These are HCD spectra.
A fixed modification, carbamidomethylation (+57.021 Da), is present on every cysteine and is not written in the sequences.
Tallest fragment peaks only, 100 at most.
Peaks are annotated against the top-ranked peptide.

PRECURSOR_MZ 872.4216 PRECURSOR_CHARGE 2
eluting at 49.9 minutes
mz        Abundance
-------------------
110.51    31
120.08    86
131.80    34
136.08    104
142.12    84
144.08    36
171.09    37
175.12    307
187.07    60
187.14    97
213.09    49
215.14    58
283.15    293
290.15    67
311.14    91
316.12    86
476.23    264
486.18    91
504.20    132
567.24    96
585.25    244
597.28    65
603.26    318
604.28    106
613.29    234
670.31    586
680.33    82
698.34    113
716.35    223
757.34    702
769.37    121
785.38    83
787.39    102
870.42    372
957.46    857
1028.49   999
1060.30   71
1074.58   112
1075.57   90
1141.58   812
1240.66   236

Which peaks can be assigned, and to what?
y_1 +R (175.12); y_2 +D (290.15); y_3 +W (476.23); y_4 +H (613.29); y_5 +G (670.31); y_6 +S (757.34); y_7 +L (870.42); y_8 +S (957.46); y_9 +A (1028.49); y_10 +L (1141.58); y_11 +V (1240.66); b_5 (504.20); b_6 +V (603.26); b_7 +L (716.35); b_8 +A (787.39); b_5-H2O (486.18); b_6-H2O (585.25); b_7-H2O (698.34); b_8-H2O (769.37); int(GE) (187.07); int(GEE) (316.12)

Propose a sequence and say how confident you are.
TSGEEVLASLSGHWDR (prob. 99%)

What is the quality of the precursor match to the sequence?
With a calculated m/z of 872.4185, the error comes to +3.6 ppm.

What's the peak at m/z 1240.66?
For m/z 1240.66, the assignment is y_11: the last 11 residues (VLASLSGHWDR), charge 1+.